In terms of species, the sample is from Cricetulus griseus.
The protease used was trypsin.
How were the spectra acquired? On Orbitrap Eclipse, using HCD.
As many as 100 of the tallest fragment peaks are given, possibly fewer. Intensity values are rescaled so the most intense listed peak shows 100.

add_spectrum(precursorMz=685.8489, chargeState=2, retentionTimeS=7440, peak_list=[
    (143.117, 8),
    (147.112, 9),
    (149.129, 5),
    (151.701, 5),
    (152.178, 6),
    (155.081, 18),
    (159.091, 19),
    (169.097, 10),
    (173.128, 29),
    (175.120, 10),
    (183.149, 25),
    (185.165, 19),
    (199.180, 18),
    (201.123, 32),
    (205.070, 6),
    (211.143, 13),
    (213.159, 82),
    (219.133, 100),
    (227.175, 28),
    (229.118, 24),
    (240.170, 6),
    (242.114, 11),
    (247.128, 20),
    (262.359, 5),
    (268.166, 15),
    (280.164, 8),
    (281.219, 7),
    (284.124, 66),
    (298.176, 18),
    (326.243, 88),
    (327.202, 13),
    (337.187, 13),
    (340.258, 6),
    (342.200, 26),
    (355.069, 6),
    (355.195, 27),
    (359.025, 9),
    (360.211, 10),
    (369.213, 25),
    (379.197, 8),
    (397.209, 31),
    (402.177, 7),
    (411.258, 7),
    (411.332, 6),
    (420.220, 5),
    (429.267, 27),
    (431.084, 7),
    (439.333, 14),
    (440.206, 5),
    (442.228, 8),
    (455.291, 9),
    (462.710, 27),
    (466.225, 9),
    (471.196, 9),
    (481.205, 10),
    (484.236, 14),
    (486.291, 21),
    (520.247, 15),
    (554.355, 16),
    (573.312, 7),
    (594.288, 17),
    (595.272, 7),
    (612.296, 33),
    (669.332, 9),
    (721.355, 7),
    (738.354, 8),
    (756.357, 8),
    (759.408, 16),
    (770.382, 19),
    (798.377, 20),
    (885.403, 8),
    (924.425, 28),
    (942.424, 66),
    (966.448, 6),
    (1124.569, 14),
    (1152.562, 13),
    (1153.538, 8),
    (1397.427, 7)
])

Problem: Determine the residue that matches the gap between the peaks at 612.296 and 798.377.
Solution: Delta = 186.081; match: tryptophan (W) (residue mass 186.079).

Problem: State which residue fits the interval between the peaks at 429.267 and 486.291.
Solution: The step is 57.024; glycine (G) has residue mass 57.021 and matches it.

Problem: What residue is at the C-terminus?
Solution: Leucine or isoleucine (L/I).

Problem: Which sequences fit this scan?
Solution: PADISQWSGPLSL
ID confidence: 0.99

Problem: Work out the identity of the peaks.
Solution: y2+ 219.133; y4+ 429.267; y5+ 486.291; y7+ 759.408; b2+ 169.097; b3+ 284.124; b4+ 397.209; b5+ 484.236; b6+ 612.296; b7+ 798.377; b8+ 885.403; b9+ 942.424; b11+ 1152.562; y2-H2O+ 201.123; y4-H2O+ 411.258; b4-H2O+ 379.197; b5-H2O+ 466.225; b6-H2O+ 594.288; b6-NH3+ 595.272; b9-H2O+ 924.425; a4+ 369.213; a7+ 770.382; a11+ 1124.569; SGP internal 242.114; GPL internal 268.166; PLS-H2O internal 280.164; PLS internal 298.176; SGPL internal 355.195; SQW internal 402.177; imm W 159.091